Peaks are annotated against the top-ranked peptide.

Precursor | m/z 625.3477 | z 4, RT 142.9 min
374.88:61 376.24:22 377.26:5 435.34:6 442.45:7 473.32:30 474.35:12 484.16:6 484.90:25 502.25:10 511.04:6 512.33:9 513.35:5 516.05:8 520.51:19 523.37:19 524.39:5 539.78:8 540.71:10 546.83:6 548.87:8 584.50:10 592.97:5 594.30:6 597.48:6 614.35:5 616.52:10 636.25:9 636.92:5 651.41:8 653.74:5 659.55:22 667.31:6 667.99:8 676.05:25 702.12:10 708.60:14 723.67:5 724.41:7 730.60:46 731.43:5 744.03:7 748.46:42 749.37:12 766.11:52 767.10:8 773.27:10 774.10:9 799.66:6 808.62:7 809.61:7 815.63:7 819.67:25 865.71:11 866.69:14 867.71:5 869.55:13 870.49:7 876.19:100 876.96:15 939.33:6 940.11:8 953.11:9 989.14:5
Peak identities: {"y1 +K[TMT6plex]": 376.24, "y2 +F": 523.37, "y3 +A": 594.30, "y4 +G": 651.41, "y5 +P": 748.46, "y5^2": 374.88, "y10^2": 636.25, "y11^2 +M": 702.12, "y12^2 +G": 730.60, "y13^2 +A": 766.11, "y14^2 +V": 815.63, "b6": 869.55, "b14^2": 819.67, "b15^2 +L": 876.19, "b17^2 +PG": 953.11, "y1 M+1": 377.26, "y2 M+1": 524.39, "y5 M+1": 749.37, "b6 M+1": 870.49}
Peptide matches:
1. [TMT6plex]-IIGLDQVAGMSETALPGAFK[TMT6plex] plus a sodium ion in place of a proton (+21.982 Da), site not determined: fairly confident
From protein: Myosin-9 (MYH9, P35579)
Protein's organism: Homo sapiens

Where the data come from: Taxon: Homo sapiens. Sample conditions: fraction: 2. Protein digestion was performed with trypsin. Instrument and fragmentation method: Orbitrap Fusion Lumos, CID. MS2 resolution: low (0.5 m/z tolerance).